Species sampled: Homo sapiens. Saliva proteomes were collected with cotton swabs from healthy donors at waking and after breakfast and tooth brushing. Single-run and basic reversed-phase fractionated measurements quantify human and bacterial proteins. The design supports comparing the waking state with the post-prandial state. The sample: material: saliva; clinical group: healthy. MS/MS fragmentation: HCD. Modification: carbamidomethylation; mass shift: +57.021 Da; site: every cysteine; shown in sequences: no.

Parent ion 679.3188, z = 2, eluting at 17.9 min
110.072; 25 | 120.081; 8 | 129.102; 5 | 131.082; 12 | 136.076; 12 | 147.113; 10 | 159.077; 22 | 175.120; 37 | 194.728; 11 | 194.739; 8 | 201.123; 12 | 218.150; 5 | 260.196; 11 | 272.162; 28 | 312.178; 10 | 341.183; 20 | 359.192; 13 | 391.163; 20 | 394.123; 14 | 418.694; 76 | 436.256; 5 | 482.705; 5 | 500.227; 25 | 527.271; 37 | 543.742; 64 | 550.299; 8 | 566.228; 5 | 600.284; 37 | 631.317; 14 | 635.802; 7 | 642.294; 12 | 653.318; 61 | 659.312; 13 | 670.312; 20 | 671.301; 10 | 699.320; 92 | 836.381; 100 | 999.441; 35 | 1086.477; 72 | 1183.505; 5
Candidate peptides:
1. SAISYHGDSQHR | 99%
PTMs: none
Precursor mass error: +4.4 ppm
Backbone bonds with an ion: 10 of 11
Protein's organism: Homo sapiens
Measured neutral mass: 1356.623 Da
Annotated peaks:
110.072; 25 [immonium H] | 120.081; 8 [none] | 129.102; 5 [none] | 131.082; 12 [a2] | 136.076; 12 [immonium Y] | 147.113; 10 [none] | 159.077; 22 [b2] | 175.120; 37 [y1] | 194.728; 11 [none] | 194.739; 8 [none] | 201.123; 12 [int. IS] | 218.150; 5 [none] | 260.196; 11 [none] | 272.162; 28 [b3] | 312.178; 10 [y2] | 341.183; 20 [b4-H2O] | 359.192; 13 [b4] | 391.163; 20 [none] | 394.123; 14 [none] | 418.694; 76 [y7^2] | 436.256; 5 [none] | 482.705; 5 [none] | 500.227; 25 [y8^2] | 527.271; 37 [y4] | 543.742; 64 [y9^2] | 550.299; 8 [none] | 566.228; 5 [none] | 600.284; 37 [y10^2] | 631.317; 14 [none] | 635.802; 7 [y11^2] | 642.294; 12 [y5] | 653.318; 61 [none] | 659.312; 13 [b6] | 670.312; 20 [precursor-H2O^2] | 671.301; 10 [none] | 699.320; 92 [y6] | 836.381; 100 [y7] | 999.441; 35 [y8] | 1086.477; 72 [y9] | 1183.505; 5 [none]